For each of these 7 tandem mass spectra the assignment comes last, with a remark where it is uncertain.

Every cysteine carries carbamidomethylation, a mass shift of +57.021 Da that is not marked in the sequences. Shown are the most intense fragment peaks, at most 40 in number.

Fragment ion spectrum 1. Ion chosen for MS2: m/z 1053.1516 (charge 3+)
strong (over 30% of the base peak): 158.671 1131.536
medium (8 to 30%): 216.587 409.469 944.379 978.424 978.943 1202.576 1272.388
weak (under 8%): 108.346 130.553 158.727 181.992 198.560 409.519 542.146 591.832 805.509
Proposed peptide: IPSDM(ox)ASPEPEGSQNSLQAAPATTSSWEPR 60%; else none of these 40%
Annotated peaks:
1131.536 → y10
1202.576 → y11

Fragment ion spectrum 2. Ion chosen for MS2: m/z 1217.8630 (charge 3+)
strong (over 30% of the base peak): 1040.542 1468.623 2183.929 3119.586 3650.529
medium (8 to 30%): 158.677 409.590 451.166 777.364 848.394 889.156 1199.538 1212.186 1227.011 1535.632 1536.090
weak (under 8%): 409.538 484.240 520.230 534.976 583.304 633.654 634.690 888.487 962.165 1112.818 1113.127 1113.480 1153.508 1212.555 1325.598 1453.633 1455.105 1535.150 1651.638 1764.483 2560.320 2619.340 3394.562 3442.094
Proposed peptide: LSDPAVCGDRQPGDPSSGSAEDGADSGFAAADDTLSR 90%
Precursor error: +0.2 ppm
Matched intensity: 37%
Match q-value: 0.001
Protein's organism: Homo sapiens
Annotated peaks:
484.240 → b5
583.304 → b6
777.364 → y7
848.394 → y8
1199.538 → b11
1212.186 → p-NH3³⁺
1227.011 → y26²⁺
1325.598 → y13
1453.633 → y15
1455.105 → y30²⁺
1468.623 → b14
1535.150 → y31²⁺
2183.929 → y23

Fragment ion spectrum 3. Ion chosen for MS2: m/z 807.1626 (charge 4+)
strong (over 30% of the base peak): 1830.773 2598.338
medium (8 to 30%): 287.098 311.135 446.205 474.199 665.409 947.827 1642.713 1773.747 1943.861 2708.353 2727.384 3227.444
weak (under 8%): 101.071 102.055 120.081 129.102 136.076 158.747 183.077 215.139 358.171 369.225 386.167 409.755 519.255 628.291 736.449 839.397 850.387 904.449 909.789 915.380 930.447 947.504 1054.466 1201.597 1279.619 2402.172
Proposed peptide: GGGDVLEPVSSDSLSTKDFAAVEEVAPAKPPR 90%
Precursor error: +0.4 ppm
Matched intensity: 42%
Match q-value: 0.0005
Protein's organism: Homo sapiens
Annotated peaks:
102.055 → E immonium
120.081 → F immonium
287.098 → b4
358.171 → a5
369.225 → y3
386.167 → b5
409.755 → y8-NH3²⁺
628.291 → b7
665.409 → y6
736.449 → y7
909.789 → y26³⁺
947.504 → y27³⁺
1201.597 → y23²⁺
2598.338 → y25
2727.384 → y26

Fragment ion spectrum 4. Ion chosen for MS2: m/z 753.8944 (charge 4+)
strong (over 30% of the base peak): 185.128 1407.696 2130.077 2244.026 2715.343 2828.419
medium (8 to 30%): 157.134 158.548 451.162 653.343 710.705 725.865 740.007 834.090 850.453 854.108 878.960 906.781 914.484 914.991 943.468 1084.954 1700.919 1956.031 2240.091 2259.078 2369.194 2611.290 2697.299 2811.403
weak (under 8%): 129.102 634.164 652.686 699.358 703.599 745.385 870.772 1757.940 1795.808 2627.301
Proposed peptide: LALSQNQQSSGAAGPTGKNEEKIQVLTDK 90%
Precursor error: -1.3 ppm
Matched intensity: 62%
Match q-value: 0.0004
Protein's organism: Homo sapiens
Annotated peaks:
129.102 → y1-H2O
157.134 → a2
185.128 → b2
652.686 → y19³⁺
710.705 → y21³⁺
834.090 → y24³⁺
850.453 → y15²⁺
878.960 → y16²⁺
914.484 → y17²⁺
914.991 → y17²⁺ iso1
943.468 → y27³⁺
1956.031 → y19
2130.077 → y21
2369.194 → y23-NH3
2611.290 → y25-NH3
2697.299 → y26-H2O
2715.343 → y26
2811.403 → y27-NH3
2828.419 → y27

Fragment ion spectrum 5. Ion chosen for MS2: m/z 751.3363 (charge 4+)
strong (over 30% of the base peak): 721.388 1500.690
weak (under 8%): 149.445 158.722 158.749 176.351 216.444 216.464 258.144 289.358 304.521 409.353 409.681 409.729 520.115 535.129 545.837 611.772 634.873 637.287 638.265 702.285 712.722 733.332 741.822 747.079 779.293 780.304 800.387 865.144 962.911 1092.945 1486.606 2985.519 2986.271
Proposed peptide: FTHAKEEDDSDQVEVPRDQENDVGDK 60%; else none of these 40%
Annotated peaks:
258.144 → int(KE)
638.265 → b11²⁺
702.285 → b12²⁺
747.079 → p-NH3⁴⁺
800.387 → y14²⁺
1500.690 → y13

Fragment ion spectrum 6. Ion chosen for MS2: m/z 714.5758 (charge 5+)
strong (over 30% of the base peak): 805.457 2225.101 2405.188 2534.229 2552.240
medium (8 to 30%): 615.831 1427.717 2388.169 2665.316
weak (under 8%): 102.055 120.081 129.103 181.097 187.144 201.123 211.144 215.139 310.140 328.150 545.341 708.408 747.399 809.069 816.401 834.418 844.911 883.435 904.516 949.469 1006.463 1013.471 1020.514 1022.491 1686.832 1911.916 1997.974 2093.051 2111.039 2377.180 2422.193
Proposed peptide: WKVTNNMQRPGFATHAASINPTELVPYGLSLR 90%
Precursor error: +0.5 ppm
Matched intensity: 80%
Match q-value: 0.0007
Protein's organism: Homo sapiens
Annotated peaks:
102.055 → E immonium
120.081 → F immonium
201.123 → int(VT)
310.140 → int(PTE-H2O)
328.150 → int(PTE)
545.341 → y5
615.831 → y11-NH3²⁺
708.408 → y6
805.457 → y7
816.401 → b14²⁺
904.516 → y8
1997.974 → b18
2093.051 → b19-H2O
2111.039 → b19
2225.101 → b20
2405.188 → b22-H2O
2534.229 → b23-H2O
2552.240 → b23
2665.316 → b24

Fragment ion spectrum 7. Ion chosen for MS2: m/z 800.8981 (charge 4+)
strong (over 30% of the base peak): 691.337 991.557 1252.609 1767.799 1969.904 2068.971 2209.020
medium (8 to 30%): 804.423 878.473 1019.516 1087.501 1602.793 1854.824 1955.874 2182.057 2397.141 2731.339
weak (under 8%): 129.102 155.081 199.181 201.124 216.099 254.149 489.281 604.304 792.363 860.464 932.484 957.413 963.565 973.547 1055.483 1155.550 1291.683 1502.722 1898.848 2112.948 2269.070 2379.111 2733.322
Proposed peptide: KHETQSLALDACSRDEGAVISQISDISNR 90%
Precursor error: +3.3 ppm
Matched intensity: 34%
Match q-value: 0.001
Protein's organism: Homo sapiens
Annotated peaks:
489.281 → y4
604.304 → y5
691.337 → y6
804.423 → y7
932.484 → y8
1019.516 → y9
1898.848 → b17
1969.904 → b18
2068.971 → b19
2182.057 → b20
2269.070 → b21
2379.111 → b22-H2O
2397.141 → b22

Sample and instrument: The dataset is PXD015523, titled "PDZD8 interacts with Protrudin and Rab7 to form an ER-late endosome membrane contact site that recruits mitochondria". Taxonomy: Homo sapiens. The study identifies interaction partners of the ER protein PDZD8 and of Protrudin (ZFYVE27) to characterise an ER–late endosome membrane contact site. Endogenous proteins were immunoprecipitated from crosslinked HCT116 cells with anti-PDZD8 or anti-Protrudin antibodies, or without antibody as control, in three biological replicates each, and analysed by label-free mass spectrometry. DSP-crosslinked HCT116 lysates; antibody pull-down on protein G magnetic beads, on-column trypsin digestion, C18 StageTips; 50 cm PepMap column, 140 min gradient, Q Exactive Plus, data-dependent top-10 HCD; MaxQuant/Andromeda peak lists. The proteins underwent trypsin digestion. Mass spectrometer: Q Exactive Plus. Processing: isotope clusters collapsed and converted to charge 1; other peaks left as measured.